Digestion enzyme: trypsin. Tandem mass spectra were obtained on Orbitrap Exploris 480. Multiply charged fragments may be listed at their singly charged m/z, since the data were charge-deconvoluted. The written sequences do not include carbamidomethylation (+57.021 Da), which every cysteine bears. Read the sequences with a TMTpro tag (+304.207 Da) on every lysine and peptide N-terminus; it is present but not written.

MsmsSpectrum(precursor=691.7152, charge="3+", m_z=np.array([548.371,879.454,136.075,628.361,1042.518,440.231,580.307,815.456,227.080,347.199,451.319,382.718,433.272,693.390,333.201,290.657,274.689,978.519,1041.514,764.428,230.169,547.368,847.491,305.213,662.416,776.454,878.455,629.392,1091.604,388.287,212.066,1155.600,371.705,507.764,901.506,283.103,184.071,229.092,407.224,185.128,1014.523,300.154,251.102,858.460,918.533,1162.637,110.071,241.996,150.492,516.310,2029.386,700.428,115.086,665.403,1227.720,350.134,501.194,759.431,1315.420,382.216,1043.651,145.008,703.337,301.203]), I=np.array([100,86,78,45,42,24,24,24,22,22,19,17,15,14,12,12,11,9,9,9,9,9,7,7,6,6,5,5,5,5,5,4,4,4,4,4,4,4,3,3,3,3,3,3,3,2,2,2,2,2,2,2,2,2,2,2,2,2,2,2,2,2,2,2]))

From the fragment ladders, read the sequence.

The uncharged mass of the precursor at m/z 691.7152 (3+) is 2072.124 Da.

y series, read from the C-terminus, beginning at water plus a proton (19.018):
y1 451.319: +432.301 = K(+304.21)
y2 548.371: +97.052 = P
y3 662.416: +114.045 = N
y4 776.454: +114.038 = N
y5 847.491: +71.037 = A
y6 918.533: +71.042 = A
Taking the last y ion from MH+ leaves 1154.60 = an unread stretch

b-ion ladder, read starting at the N-terminus, from a single proton (1.007):
b1 433.272: +432.265 = Q with the terminal +304.21
b2 580.307: +147.035 = M(+15.99)
b3 693.390: +113.083 = L/I
b4 764.428: +71.038 = A
b5 879.454: +115.026 = D
b6 1042.518: +163.064 = Y
b7 1155.600: +113.082 = L/I

Peptide match QM[+15.9949]IADYLAANNPK; calc. mass 2072.122 Da. The mass differences alone cannot distinguish L from I.

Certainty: 0.99
Annotated peaks:
451.319 → y1
548.371 → y2
274.689 → y2 2+
662.416 → y3
776.454 → y4
847.491 → y5
918.533 → y6
516.310 → y7 2+
433.272 → b1
580.307 → b2
693.390 → b3
764.428 → b4
879.454 → b5
1042.518 → b6
1155.600 → b7
759.431 → y4-NH3
901.506 → y6-NH3
629.392 → b3-CH4SO
700.428 → b4-CH4SO
815.456 → b5-CH4SO
978.519 → b6-CH4SO
1091.604 → b7-CH4SO
1162.637 → b8-CH4SO
665.403 → a3
1014.523 → a6
185.128 → internal IA
229.092 → internal NN
300.154 → internal IAD
350.134 → internal ADY
136.075 → immonium Y
305.213 → whole tag